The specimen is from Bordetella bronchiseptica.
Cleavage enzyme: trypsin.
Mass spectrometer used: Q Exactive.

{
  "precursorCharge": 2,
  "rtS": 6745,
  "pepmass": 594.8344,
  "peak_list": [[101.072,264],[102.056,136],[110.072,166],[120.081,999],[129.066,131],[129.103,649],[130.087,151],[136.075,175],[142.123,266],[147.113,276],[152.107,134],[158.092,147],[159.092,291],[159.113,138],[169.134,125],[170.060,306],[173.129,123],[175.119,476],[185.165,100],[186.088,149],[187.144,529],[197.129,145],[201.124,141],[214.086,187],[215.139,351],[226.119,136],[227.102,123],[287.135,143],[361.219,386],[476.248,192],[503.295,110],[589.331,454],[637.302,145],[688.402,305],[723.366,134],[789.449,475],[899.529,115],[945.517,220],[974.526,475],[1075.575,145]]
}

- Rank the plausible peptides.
  1. LTGQTVIDSVR, probability 0.99

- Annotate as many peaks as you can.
  y1 175.119
y3 361.219
y4 476.248
y5 589.331
y6 688.402
y7 789.449
y9 974.526
y10 1075.575
b2 215.139
y1-NH3 158.092
b2-H2O 197.129
a2 187.144
int. TV-CO 173.129
int. GQ 186.088
int. TV 201.124
int. TGQ 287.135
Imm-Q 101.072

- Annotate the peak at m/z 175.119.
  The annotation at m/z 175.119 is y1, which stands for the last residue (R), charge 1+.

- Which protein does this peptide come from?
  2,5-diketo-D-gluconic acid reductase B (dkgB, A0ABR4RJ69), residues 13 to 23.

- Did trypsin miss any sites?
  None present.